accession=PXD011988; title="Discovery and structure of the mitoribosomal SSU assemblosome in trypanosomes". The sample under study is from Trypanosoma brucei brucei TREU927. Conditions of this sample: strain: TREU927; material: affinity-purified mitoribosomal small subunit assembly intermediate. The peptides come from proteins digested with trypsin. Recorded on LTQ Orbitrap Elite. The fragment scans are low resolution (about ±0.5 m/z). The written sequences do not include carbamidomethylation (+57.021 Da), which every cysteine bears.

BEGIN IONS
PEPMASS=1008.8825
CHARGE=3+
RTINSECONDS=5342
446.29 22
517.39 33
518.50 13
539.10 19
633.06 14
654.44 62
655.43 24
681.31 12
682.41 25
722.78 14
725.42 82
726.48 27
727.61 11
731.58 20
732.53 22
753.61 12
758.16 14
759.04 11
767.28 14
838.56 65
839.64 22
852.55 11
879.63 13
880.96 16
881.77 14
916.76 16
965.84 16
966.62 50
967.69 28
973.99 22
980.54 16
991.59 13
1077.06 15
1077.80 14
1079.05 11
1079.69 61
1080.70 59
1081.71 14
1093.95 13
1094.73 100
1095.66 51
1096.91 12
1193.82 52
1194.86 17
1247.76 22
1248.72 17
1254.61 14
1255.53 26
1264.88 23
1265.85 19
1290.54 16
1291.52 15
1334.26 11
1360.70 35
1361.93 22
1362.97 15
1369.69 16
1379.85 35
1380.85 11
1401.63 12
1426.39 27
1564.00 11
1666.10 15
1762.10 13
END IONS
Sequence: RLYLGEFEAPAITALDAVQQLAHASALR
Assignment confidence: 0.99
PTMs: none; Calculated monoisotopic mass: 3023.6193 Da; Precursor error: +2.1 ppm; Share of listed intensity explained: 66%; Bonds covered: 16 of 27; Protein match: Uncharacterized protein (Tb05.1P6.850, Q57ZP1); Neutral mass: 3023.626 Da
Assignments: {"446.29": "y4", "517.39": "y5", "518.50": "y5 iso1", "633.06": "y12^2+", "654.44": "y6", "655.43": "y6 iso1", "725.42": "y7", "726.48": "y7 iso1", "731.58": "b13^2+", "732.53": "b6", "758.16": "b14-18^2+", "767.28": "b14^2+", "838.56": "y8", "839.64": "y8 iso1", "879.63": "b7", "916.76": "b17^2+", "966.62": "y9", "967.69": "y9 iso1", "973.99": "y19^2+", "991.59": "b8-17", "1079.69": "b9", "1094.73": "y10", "1095.66": "y10 iso1", "1193.82": "y11", "1194.86": "y11 iso1", "1247.76": "b11", "1248.72": "b11 iso1", "1254.61": "b23^2+", "1264.88": "y12", "1265.85": "y12 iso1", "1290.54": "b24^2+", "1379.85": "y13", "1380.85": "y13 iso1", "1564.00": "y15"}